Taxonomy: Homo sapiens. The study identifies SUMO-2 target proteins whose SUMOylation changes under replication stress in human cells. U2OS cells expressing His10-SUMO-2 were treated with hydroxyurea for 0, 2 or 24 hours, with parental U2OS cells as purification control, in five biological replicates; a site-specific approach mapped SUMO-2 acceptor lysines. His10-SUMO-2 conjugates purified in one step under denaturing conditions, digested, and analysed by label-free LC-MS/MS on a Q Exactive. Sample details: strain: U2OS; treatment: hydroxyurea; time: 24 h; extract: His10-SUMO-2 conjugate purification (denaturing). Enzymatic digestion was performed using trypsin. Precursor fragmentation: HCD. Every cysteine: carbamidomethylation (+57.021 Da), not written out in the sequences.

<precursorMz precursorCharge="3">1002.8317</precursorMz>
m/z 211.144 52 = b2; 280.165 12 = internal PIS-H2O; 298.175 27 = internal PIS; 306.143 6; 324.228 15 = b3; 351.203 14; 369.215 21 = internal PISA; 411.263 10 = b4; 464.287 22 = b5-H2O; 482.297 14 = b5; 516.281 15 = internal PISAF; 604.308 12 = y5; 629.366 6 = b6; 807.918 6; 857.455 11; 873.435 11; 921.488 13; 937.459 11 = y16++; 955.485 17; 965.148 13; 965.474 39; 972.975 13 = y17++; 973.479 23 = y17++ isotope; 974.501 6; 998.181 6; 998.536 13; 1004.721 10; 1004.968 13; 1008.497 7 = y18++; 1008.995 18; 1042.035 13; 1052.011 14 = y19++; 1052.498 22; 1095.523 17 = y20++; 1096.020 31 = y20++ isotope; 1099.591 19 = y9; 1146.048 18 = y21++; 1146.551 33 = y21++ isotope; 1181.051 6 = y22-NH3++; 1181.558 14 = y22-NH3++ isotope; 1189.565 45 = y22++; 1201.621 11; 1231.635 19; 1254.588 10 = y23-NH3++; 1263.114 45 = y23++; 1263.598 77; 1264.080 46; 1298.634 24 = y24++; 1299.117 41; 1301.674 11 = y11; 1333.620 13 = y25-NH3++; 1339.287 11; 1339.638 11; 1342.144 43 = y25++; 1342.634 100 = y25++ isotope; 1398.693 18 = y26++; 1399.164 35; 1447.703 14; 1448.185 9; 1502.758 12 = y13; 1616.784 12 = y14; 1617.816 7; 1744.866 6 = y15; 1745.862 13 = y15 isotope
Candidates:
#1 IPISAFSTSSAAEQNSNTTPRIENQTNK (0.99)
Modified residues: none; Formula: C125H204N38O48; Intensity explained: 60%; Bond coverage: 17 of 27; Protein match: Activating transcription factor 7-interacting protein 1 (ATF7IP, Q6VMQ6); Species: Homo sapiens